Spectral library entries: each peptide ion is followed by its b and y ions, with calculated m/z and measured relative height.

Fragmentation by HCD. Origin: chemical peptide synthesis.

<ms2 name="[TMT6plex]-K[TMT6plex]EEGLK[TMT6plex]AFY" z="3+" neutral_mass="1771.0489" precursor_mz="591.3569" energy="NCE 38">
<m_z>182.081 294.218 329.150 358.739 423.260 451.771 508.313 587.428 686.942 716.471 722.461 757.445 845.513 870.529 902.535 927.550 1015.619 1056.593 1185.635</m_z>
<intensity>21 35 24 81 100 56 56 17 25 13 17 33 14 11 17 43 16 25 19</intensity>
<ann>"y1" "b1++" "y2" "b2++" "b3++" "b4++" "b5++" "b1" "b6++" "b2" "b7++" "y4" "b3" "y5" "b4" "y6" "b5" "y7" "y8"</ann>
</ms2>

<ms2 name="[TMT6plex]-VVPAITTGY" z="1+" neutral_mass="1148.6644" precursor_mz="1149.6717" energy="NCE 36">
<m_z>239.103 329.239 340.150 428.307 441.198 525.360 596.397 709.481 722.372 810.529</m_z>
<intensity>2 100 2 75 1 5 32 11 2 4</intensity>
<ann>"y2" "b1" "y3" "b2" "y4" "b3" "b4" "b5" "y7" "b6"</ann>
</ms2>

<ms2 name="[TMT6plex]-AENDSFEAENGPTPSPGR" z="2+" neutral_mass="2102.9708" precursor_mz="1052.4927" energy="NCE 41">
<m_z>175.119 301.207 329.193 430.250 513.278 544.293 659.320 711.378 746.352 768.400 882.443 893.420 1022.463 1082.522 1093.500 1222.542 1445.666</m_z>
<intensity>29 61 42 39 53 23 100 16 33 38 34 19 39 26 20 18 14</intensity>
<ann>"y1" "b1" "y3" "b2" "y5" "b3" "b4" "y7" "b5" "y8" "y9" "b6" "b7" "y11" "b8" "b9" "y14"</ann>
</ms2>

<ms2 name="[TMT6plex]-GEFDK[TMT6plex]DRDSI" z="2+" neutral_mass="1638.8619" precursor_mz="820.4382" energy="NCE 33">
<m_z>287.192 416.234 481.777 490.262 539.291 563.303 575.811 605.289 612.825 653.861 678.330 711.375 754.891 962.547 1150.615 1224.642 1353.685</m_z>
<intensity>4 15 33 53 4 4 12 3 13 17 56 100 16 45 28 6 2</intensity>
<ann>"b1" "b2" "y6++" "y4" "y7++" "b3" "b6++" "y5" "y8++" "b7++" "b4" "b8++" "b9++" "y6" "b6" "y8" "y9"</ann>
</ms2>

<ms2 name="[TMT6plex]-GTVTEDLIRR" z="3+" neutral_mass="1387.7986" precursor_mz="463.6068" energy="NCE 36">
<m_z>166.114 175.119 222.656 279.198 287.192 331.220 336.711 388.239 401.233 444.304 451.756 487.308 501.291 551.814 557.388 588.355 607.851 672.415 717.398 801.458 832.425 902.505 945.509 1058.593</m_z>
<intensity>2 48 4 100 5 4 26 33 3 5 4 34 3 3 5 15 9 3 9 2 33 2 4 2</intensity>
<ann>"y2++" "y1" "y3++" "y4++" "b1" "y2" "y5++" "b2" "y6++" "y3" "y7++" "b3" "y8++" "y9++" "y4" "b4" "b9++" "y5" "b5" "y6" "b6" "y7" "b7" "b8"</ann>
</ms2>

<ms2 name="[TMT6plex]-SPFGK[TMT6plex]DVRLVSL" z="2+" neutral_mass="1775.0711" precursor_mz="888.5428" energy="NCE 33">
<m_z>317.202 318.202 545.818 561.323 587.388 595.353 608.385 618.345 673.403 686.456 729.945 730.445 779.479 801.483 822.995 975.603 1090.630 1215.762 1459.883</m_z>
<intensity>33 2 4 3 4 1 1 1 12 100 6 27 16 4 9 2 49 1 11</intensity>
<ann>"b1" "y3" "b6++" "b3" "y5" "b7++" "y9++" "b4" "b8++" "y6" "b9++" "y11++" "b10++" "y7" "b11++" "b5" "b6" "y9" "y11"</ann>
</ms2>

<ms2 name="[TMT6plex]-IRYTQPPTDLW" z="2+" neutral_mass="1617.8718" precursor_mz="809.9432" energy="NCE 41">
<m_z>205.097 318.181 343.254 446.266 494.793 499.355 543.319 593.843 631.309 651.356 662.419 728.361 763.466 891.525 988.578 1186.678 1276.632 1301.705</m_z>
<intensity>35 11 24 52 57 23 12 16 9 100 9 22 52 89 4 5 4 62</intensity>
<ann>"y1" "y2" "b1" "b5++" "b6++" "b2" "b7++" "b8++" "y5" "b9++" "b3" "y6" "b4" "b5" "b6" "b8" "y10" "b9"</ann>
</ms2>

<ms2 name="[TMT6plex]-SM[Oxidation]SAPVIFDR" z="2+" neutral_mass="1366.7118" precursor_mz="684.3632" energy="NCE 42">
<m_z>175.119 290.146 317.202 437.214 464.238 550.298 551.270 622.307 719.360 746.420 817.457 904.489 931.512</m_z>
<intensity>100 6 19 6 2 6 4 9 1 11 15 10 1</intensity>
<ann>"y1" "y2" "b1" "y3" "b2" "y4" "b3" "b4" "b5" "y6" "y7" "y8" "b7"</ann>
</ms2>

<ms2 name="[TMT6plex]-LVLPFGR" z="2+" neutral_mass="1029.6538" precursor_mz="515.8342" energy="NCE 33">
<m_z>175.119 343.254 442.323 476.262 555.407 589.346 652.460 688.414 799.528 856.549</m_z>
<intensity>36 35 38 22 100 20 3 45 23 15</intensity>
<ann>"y1" "b1" "b2" "y4" "b3" "y5" "b4" "y6" "b5" "b6"</ann>
</ms2>

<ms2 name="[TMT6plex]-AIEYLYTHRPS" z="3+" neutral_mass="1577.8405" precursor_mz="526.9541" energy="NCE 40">
<m_z>203.103 248.635 299.159 301.207 359.204 380.690 414.291 496.263 543.334 597.310 706.397 760.374 819.481 873.458 982.545 1036.521</m_z>
<intensity>6 7 5 19 9 2 30 20 100 30 50 30 11 5 1 1</intensity>
<ann>"y2" "y4++" "y5++" "b1" "y3" "y6++" "b2" "y4" "b3" "y5" "b4" "y6" "b5" "y7" "b6" "y8"</ann>
</ms2>